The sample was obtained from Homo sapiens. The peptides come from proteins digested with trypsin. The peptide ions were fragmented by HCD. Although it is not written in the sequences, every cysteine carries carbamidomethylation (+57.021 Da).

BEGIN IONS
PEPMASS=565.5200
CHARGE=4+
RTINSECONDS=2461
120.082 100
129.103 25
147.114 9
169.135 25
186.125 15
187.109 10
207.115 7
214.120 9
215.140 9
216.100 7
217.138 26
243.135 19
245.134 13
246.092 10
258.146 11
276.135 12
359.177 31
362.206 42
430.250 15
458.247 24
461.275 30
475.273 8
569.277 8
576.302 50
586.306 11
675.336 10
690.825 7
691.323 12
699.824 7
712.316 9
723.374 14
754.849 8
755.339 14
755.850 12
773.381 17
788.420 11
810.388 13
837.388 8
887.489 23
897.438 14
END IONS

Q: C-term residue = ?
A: It is lysine (K).

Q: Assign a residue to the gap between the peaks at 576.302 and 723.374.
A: For a gap of 147.072, the match is phenylalanine (F), with residue mass 147.068.

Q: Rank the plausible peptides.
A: LMNVQFQEDKESSFDVSQK
Confidence in the match: 0.90

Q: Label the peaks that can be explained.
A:
147.114	y1
362.206	y3
461.275	y4
576.302	y5
723.374	y6
897.438	y8
699.824	y12 2+
837.388	y14 2+
245.134	b2
359.177	b3
458.247	b4
586.306	b5
129.103	y1-H2O
258.146	y2-NH3
690.825	y12-H2O 2+
754.849	y13-H2O 2+
755.339	y13-NH3 2+
569.277	b5-NH3
217.138	a2
430.250	a4
186.125	int(NV-CO)
187.109	int(VS)
214.120	int(NV)
216.100	int(SQ)
246.092	int(MN)
276.135	int(QF)
120.082	imm. F
691.323	y12-H2O 2+ isotope

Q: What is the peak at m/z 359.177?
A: The ion b3 gives the peak at m/z 359.177; it corresponds to the first 3 residues (LMN), charge 1+.